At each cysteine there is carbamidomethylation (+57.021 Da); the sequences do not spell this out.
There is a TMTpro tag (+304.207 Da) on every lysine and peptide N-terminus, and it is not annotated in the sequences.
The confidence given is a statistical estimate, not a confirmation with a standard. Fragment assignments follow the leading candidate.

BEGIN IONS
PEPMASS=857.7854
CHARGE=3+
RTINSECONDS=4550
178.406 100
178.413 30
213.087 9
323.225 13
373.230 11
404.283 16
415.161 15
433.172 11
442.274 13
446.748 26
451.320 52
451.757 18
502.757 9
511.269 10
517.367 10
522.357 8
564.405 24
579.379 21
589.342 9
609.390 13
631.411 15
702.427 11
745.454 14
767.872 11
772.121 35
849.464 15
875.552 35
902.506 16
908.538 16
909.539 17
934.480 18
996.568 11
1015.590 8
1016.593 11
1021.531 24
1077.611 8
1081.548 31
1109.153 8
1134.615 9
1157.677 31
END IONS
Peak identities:
442.274	b1
451.320	y1
451.757	b5++
564.405	y2
589.342	b2
702.427	b3
875.552	y5
902.506	b5
1015.590	b6
Top hit: HFLAELCENDYPDVLK - 0.99
Modifications: only the fixed ones
Formula: C104[13C]14H181N23[15N]4O34S
Share of listed intensity explained: 24%
Protein match: Protein diaphanous homolog 1 (DIAPH1, O60610)
Location: 1021-1036
Taxon: Homo sapiens
Measured neutral mass: 2570.334 Da
Order not fixed by the main ion series: A4-E5, C7-Y11, P12-V14

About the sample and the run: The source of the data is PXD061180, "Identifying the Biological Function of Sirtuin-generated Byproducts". Species sampled: Homo sapiens. The sample: strain: HCT116; material: cell lysate; extract: soluble fraction after 48-58 °C heat gradient; multiplexed treatments: water control, O-acetyl-ADP-ribose, ADP-ribose, nicotinamide, NAD, AMP (1 mM each). Proteins were digested with trypsin. These are HCD spectra acquired on Orbitrap Fusion Lumos.